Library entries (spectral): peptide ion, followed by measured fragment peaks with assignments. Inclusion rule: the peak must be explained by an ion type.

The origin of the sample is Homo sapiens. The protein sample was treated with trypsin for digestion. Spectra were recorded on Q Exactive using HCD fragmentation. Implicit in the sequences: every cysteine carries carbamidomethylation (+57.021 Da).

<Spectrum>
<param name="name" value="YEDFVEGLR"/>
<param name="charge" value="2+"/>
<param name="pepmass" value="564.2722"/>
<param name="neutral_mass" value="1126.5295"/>
<masses>102.055 120.081 136.075 158.092 175.119 201.123 229.118 235.107 245.077 263.102 265.118 293.112 328.197 345.224 362.170 408.139 457.241 474.266 573.334 720.402 818.403 835.428 946.462 964.470</masses>
<heights>7 20 100 3 11 3 2 4 2 4 46 16 2 17 2 14 3 17 23 35 2 86 7 27</heights>
<ann>"Imm-E" "Imm-F" "Imm-Y" "y1-17" "y1" "int. VE-28" "int. VE" "int. DF-28" "int. ED" "int. DF" "a2" "b2" "y3-17" "y3" "int. DFV" "b3" "y4-17" "y4" "y5" "y6" "y7-17" "y7" "y8-18" "y8"</ann>
</Spectrum>
Conf.: 0.99

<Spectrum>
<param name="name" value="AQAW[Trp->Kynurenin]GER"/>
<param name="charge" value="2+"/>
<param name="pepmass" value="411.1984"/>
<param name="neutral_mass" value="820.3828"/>
<masses>158.092 172.108 175.119 183.076 200.103 262.118 271.140 304.161 344.156 361.182 366.674 533.246 534.230 551.256 604.282 622.293 733.324 750.351</masses>
<heights>4 4 16 27 31 1 4 2 3 17 11 3 15 20 8 100 18 2</heights>
<ann>"y1-17" "a2" "y1" "b2-17" "b2" "int. AW[Trp->Kynurenin]" "b3" "y2" "y3-17" "y3" "y6-18^2" "y4-18" "y4-17" "y4" "y5-18" "y5" "y6-17" "y6"</ann>
</Spectrum>
Conf.: 0.90

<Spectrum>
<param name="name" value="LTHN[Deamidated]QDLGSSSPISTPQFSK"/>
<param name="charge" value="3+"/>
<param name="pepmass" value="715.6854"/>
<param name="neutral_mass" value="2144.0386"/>
<masses>101.071 110.071 120.081 129.102 130.086 147.112 183.149 185.092 201.123 211.144 226.118 234.145 298.175 373.187 381.213 467.224 496.177 502.773 595.282 606.323 707.370 710.308 776.389 794.402 823.391 862.406 880.413 907.485 949.436 967.446 1004.539 1036.464 1054.478 1091.577 1123.498 1141.510</masses>
<heights>7 18 9 20 6 12 44 6 6 12 14 9 8 9 16 7 7 33 6 79 24 34 6 100 27 6 27 34 15 15 90 14 7 8 28 16</heights>
<ann>"Imm-Q" "Imm-H" "Imm-F" "y1-18" "y1-17" "y1" "int. PI-28" "int. SP" "int. IS" "int. PI" "int. PQ" "y2" "int. SPI" "int. PQF" "y3" "b4" "int. HN[Deamidated]QD" "y9^2" "b5" "y5" "y6" "b6" "y7-18" "y7" "b7" "b8-18" "b8" "y8" "b9-18" "b9" "y9" "b10-18" "b10" "y10" "b11-18" "b11"</ann>
</Spectrum>
Conf.: 0.90

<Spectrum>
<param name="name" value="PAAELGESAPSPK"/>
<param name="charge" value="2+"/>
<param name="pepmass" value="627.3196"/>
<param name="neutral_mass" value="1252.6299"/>
<masses>102.055 129.102 130.086 141.102 147.113 169.097 240.134 244.165 314.169 341.181 369.177 410.239 411.223 428.250 454.265 482.259 499.288 586.320 772.381 885.467 1014.505 1085.537 1156.584</masses>
<heights>8 37 11 68 18 100 32 25 9 14 34 10 13 34 8 11 7 14 63 39 25 72 28</heights>
<ann>"Imm-E" "y1-18" "y1-17" "a2" "y1" "b2" "b3" "y2" "y3-17" "a4" "b4" "y4-18" "y4-17" "y4" "a5" "b5" "y5" "y6" "y8" "y9" "y10" "y11" "y12"</ann>
</Spectrum>
Conf.: 0.99